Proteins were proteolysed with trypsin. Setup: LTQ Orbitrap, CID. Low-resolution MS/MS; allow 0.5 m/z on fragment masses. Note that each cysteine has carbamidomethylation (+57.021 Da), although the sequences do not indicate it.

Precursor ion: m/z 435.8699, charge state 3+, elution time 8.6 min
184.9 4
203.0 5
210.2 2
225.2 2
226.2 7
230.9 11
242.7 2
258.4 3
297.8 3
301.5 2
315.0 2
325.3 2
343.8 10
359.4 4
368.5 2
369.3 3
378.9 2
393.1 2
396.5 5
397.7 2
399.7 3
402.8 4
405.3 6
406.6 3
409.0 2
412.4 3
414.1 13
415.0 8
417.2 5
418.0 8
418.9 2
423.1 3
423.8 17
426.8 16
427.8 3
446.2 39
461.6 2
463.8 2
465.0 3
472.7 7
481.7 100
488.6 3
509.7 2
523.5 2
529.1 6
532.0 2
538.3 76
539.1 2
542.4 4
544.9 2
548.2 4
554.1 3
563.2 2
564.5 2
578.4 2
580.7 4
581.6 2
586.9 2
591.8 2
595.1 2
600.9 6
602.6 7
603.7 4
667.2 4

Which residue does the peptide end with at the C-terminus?
Lysine, i.e. K.

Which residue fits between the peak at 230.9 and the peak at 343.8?
The residue matching the gap of 112.9 is leucine or isoleucine (L/I), residue mass 113.1.

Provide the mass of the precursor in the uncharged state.
1304.588 Da [(m/z − 1.00728) × 3].

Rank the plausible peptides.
{"DDLASHTSSASSK": "95%"}

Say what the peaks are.
* 230.9 = b2
* 343.8 = b3
* 414.1 = b8++
* 446.2 = y9++
* 481.7 = y10++
* 538.3 = y11++
* 667.2 = y7

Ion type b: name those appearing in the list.
b2, b3 and b8.

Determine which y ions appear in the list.
y7, y9, y10 and y11.

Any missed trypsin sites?
No missed sites.